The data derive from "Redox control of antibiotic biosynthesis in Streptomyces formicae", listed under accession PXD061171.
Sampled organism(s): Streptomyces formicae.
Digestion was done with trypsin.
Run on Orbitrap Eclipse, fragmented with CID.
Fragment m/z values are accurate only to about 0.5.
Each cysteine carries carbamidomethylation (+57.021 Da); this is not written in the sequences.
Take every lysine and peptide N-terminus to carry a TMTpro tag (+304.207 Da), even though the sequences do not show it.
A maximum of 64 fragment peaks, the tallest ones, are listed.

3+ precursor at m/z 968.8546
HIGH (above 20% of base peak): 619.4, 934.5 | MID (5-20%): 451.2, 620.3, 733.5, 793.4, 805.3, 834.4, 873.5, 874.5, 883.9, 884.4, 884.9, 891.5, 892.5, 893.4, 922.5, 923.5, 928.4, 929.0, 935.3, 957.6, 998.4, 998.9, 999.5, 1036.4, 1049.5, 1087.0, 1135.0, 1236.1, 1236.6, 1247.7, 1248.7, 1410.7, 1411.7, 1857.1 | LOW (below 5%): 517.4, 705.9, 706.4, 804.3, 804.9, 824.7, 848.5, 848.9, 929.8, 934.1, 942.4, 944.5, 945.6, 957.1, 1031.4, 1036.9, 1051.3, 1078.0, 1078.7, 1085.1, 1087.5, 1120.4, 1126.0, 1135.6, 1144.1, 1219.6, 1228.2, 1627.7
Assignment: VIYLEPDIYSESAASAGTNPAK, confident, 99%
Mods: only the fixed ones; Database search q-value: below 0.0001; From protein: Cation transporter (KY5_3189c, A0A291Q9N6); Protein positions: 293-314; Species: Streptomyces formicae; Order taken from the database: V1-I2, Y3-L4, P6-I8, S10-A13, S15-A16, P20-A21
Matched peaks: 451.2 = y1; 517.4 = b2; 619.4 = y3; 620.3 = y3 13C; 733.5 = y4; 793.4 = b4; 804.9 = b11-H2O^2; 834.4 = y5; 848.5 = b12-H2O^2; 873.5 = y6-H2O; 883.9 = b13-H2O^2; 891.5 = y6; 892.5 = y6 13C; 922.5 = b5; 923.5 = b5 13C; 928.4 = b14^2; 934.5 = y16-H2O^2; 944.5 = y7-H2O; 998.9 = b16-H2O^2 or b16-NH3^2; 1049.5 = y8; 1120.4 = y9; 1135.0 = b19-H2O^2 or b19-NH3^2; 1247.7 = b8; 1410.7 = b9